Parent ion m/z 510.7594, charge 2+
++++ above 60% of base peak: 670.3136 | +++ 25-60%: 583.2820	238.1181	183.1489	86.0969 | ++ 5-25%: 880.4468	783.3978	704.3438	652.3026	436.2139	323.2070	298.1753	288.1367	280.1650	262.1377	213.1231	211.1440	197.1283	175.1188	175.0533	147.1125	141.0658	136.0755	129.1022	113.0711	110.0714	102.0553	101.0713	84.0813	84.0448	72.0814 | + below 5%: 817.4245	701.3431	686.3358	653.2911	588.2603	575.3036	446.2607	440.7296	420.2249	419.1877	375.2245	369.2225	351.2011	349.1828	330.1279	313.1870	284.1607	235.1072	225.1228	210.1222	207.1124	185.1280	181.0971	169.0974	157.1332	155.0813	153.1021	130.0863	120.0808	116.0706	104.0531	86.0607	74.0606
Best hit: [Delta:H(2)C(2)]-GGPISFSSSR
Confidence: highly likely
Other possibilities: n/a
Monoisotopic mass: 1019.5036 Da
Precursor error: +0.6 ppm
Explained intensity: 67%
Cleavages seen: 8 of 9
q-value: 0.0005
From protein: Myosin-10 (Myh10, Q61879)
Location: 1931-1940
Order not shown by the fragments: none
Interpreted peaks: 84.0448 = b1, 86.0969 = imm(L/I), 113.0711 = a2, 120.0808 = imm(F), 141.0658 = b2, 155.0813 = internal-GP, 175.1188 = y1, 183.1489 = internal-PI-CO, 207.1124 = internal-SF-CO, 210.1222 = a3, 211.1440 = internal-PI, 235.1072 = internal-SF, 238.1181 = b3, 280.1650 = internal-PIS-H2O, 298.1753 = internal-PIS, 323.2070 = a4, 349.1828 = y3, 351.2011 = b4, 419.1877 = y4-NH3, 420.2249 = b5-H2O, 436.2139 = y4, 440.7296 = y8^2, 583.2820 = y5, 652.3026 = y6-H2O, 653.2911 = y6-NH3, 670.3136 = y6, 783.3978 = y7, 880.4468 = y8

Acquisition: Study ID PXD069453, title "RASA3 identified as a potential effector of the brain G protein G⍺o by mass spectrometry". Source species: Mus musculus. The study asks whether activated Gαo directly binds effector proteins in the brain. Gαo complexes were immunopurified from mouse brain lysates pretreated with GDP or GTPγS, with control IgG immunoprecipitations as negative controls, in triplicate, and analysed by LC-MS/MS to find proteins enriched with active Gαo. Sample conditions: material: whole brain lysate immunoprecipitate; treatment: anti-Gαo IP, GTPγS; dose: 100 µM nucleotide; extract: gel plug in-gel tryptic digest. The proteins underwent trypsin digestion. These spectra were measured on Q Exactive Plus.